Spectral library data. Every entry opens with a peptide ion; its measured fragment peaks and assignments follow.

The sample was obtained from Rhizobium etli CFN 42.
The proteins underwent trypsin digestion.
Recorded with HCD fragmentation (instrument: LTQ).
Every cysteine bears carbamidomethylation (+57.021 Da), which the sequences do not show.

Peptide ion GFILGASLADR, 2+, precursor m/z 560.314
[689.361]=100 y7
[802.445]=58 y8
[318.183]=31 b3
[472.269]=20
[205.098]=18 b2
[177.103]=17 a2
[129.111]=16
[317.137]=15
[632.339]=14 y6
[175.120]=13 y1
[543.306]=12
[716.302]=8
[915.530]=8 y9
[273.161]=8
[781.424]=7
[199.181]=6 int. IL-CO
[401.233]=6
[120.081]=6 immonium F
[852.462]=6
[698.293]=6
[593.343]=5
[444.274]=5
[680.376]=5
[344.211]=4
[361.184]=4 y3
[388.174]=4
[474.270]=4 y4
[446.274]=4
[426.263]=4
[489.259]=3
[834.450]=3
[227.177]=3 int. IL
[471.268]=3
[178.259]=3
[343.207]=3
[136.076]=3
[178.269]=3
[829.387]=3
[615.256]=2
[375.204]=2
[347.210]=2
[400.231]=2
[159.093]=2
[110.072]=2
[431.266]=2 b4
[289.160]=2
[671.349]=2 y7-H2O
[285.137]=2
[460.293]=2
[589.333]=2
[157.134]=2
[289.142]=2
[418.221]=2
[446.242]=2
[454.259]=2
[936.469]=2
[171.113]=2 int. LG
[284.198]=2 int. ILG
[143.119]=2 int. LG-CO
[672.336]=2 y7-NH3
[233.166]=2
[555.364]=1
[347.185]=1
[403.272]=1 a4
Probability correct: 99%

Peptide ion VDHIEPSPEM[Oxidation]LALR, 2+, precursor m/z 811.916
[352.163]=100 b3
[965.544]=92 y9-CH4SO
[1029.542]=92 y9
[1094.587]=52 y10-CH4SO
[1158.585]=44 y10
[594.290]=38 b5
[465.247]=30 b4
[1207.672]=22 y11-CH4SO
[110.072]=20 immonium H
[1138.607]=20
[1271.668]=17 y11
[334.152]=17 b3-H2O
[178.264]=15
[785.418]=14
[437.252]=14 a4
[251.151]=12 int. HI
[1140.584]=12 y10-H2O
[129.111]=12
[175.120]=11 y1
[704.868]=10 y12++
[362.183]=9 int. HIE-H2O
[253.094]=9 int. DH
[223.156]=9 int. HI-CO
[156.077]=8
[1076.577]=8
[495.221]=7 int. DHIE
[566.294]=7 a5
[780.419]=6 prec-CH4SO++ M+1
[281.089]=6
[1290.649]=6
[447.236]=6 b4-H2O
[380.194]=6 int. HIE
[672.869]=6 y12-CH4SO++
[523.216]=5
[366.178]=5 int. DHI
[1383.684]=5
[781.460]=5 y7-CH4SO
[482.273]=5
[779.916]=5 prec-CH4SO++
[845.460]=5 y7
[1074.564]=5
[576.280]=5 b5-H2O
[419.242]=4
[959.549]=4
[1486.693]=4
[1175.624]=4
[932.490]=4 y8
[1011.531]=3 y9-H2O
[324.167]=3 a3
[300.155]=3
[394.172]=3
[371.193]=3
[938.517]=3
[770.909]=3
[157.134]=3
[263.069]=3
[201.124]=3
[569.807]=3
[958.545]=3
[288.204]=3 y2
[245.170]=3
[481.206]=2
[802.912]=2 prec-H2O++
[359.241]=2 y3
Probability correct: 99%

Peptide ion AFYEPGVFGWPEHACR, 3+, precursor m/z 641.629
[769.344]=100 y6
[706.833]=88 y12++
[120.082]=75 immonium F
[136.077]=55 immonium Y
[191.119]=54 a2
[178.262]=44
[1012.446]=40 y8
[129.111]=40
[1159.516]=38 y9
[219.114]=34 b2
[1019.574]=34
[185.166]=31
[814.911]=30
[175.120]=28 y1
[1088.564]=27
[814.408]=27
[684.402]=26
[254.151]=26 int. PGV
[682.349]=22
[293.115]=22 int. YE
[173.129]=20
[382.179]=18 b3
[159.093]=17 immonium W
[155.082]=17 int. PG
[680.051]=17
[267.151]=16
[265.120]=16 int. YE-CO
[955.424]=16 y7
[385.176]=16 y6++
[616.326]=15
[175.088]=14
[471.893]=14
[580.261]=14 y9++
[794.828]=14
[471.559]=13
[762.834]=13 y13-NH3++
[929.553]=13
[169.134]=13
[644.321]=12 int. PGVFGW
[1056.576]=12
[844.491]=12
[213.161]=12
[887.946]=11
[201.124]=11
[543.247]=11 y4
[373.226]=11
[306.162]=11
[337.191]=11
[959.520]=10
[465.281]=9
[110.072]=8 immonium H
[197.130]=8
[401.220]=8 int. PGVF
[365.185]=8
[337.156]=8
[699.883]=8
[854.516]=8
[632.370]=8
[1187.627]=8
[762.341]=8
[658.308]=8 y11++
[341.678]=8
[654.305]=8
[1077.088]=7
Probability correct: 99%